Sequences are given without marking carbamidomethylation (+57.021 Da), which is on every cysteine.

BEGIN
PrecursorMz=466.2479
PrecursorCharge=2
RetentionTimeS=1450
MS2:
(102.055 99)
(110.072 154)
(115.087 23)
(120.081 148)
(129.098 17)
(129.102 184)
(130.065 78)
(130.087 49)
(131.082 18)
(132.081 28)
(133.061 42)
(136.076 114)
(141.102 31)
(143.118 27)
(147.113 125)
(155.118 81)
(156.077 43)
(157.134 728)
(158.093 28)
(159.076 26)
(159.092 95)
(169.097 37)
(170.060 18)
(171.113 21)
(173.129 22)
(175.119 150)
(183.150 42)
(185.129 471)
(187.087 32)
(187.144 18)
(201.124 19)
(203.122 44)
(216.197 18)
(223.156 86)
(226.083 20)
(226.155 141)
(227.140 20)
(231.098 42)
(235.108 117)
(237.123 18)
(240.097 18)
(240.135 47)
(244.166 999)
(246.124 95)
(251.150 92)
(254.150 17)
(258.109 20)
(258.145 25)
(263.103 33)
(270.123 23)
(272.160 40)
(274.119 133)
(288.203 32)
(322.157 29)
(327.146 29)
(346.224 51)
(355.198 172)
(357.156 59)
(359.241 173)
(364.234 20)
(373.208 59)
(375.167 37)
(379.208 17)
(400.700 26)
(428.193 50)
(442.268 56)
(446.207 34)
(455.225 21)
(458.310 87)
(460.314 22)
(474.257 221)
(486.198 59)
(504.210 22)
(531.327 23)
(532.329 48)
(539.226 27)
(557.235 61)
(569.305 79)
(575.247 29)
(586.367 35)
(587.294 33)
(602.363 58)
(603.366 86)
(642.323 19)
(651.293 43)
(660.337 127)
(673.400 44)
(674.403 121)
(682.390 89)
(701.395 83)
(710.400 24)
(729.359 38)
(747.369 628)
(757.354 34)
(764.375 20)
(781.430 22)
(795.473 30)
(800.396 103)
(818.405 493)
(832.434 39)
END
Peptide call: IASWTEPK
P(correct): 99%
Elemental formula: C43H66N10O13
Precursor mass error: +0.2 ppm
Matched intensity: 61%
Bonds covered: 7 of 7
Source protein: Aspartate aminotransferase (Rv3722c, O69689)
Protein positions: 338-345
Precursor neutral mass: 930.481 Da
Order not fixed by the main ion series: none
Fragment ions:
102.06  E immonium
129.10  y1-H2O
130.09  y1-NH3
131.08  int(AS-CO)
147.11  y1
157.13  a2
159.08  int(AS)
159.09  W immonium
185.13  b2
226.16  y2-H2O
227.14  y2-NH3
231.10  int(TE)
244.17  y2
246.12  int(SW-CO)
254.15  b3-H2O
272.16  b3
274.12  int(SW)
322.16  y5-NH3^2+
355.20  y3-H2O
357.16  int(SWT-H2O)
373.21  y3
375.17  int(SWT)
400.70  y7-H2O^2+
446.21  int(ASWT)
474.26  y4
504.21  int(SWTE)
642.32  y5-H2O
660.34  y5
729.36  y6-H2O
747.37  y6
800.40  y7-H2O
818.41  y7
Probable second peptide in the scan: GSIAASVVAR/2 at m/z 465.77, with y1 175.12, b3 258.15, y5 531.33, y6 602.36, y7 673.40

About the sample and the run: Organisms in this study: Homo sapiens and Mycobacterium tuberculosis H37Rv. Experimental condition: material: exhaled breath condensate; extract: total protein, trypsin digest. The enzyme used for digestion was trypsin. The mass spectrometer was Q Exactive HF-X.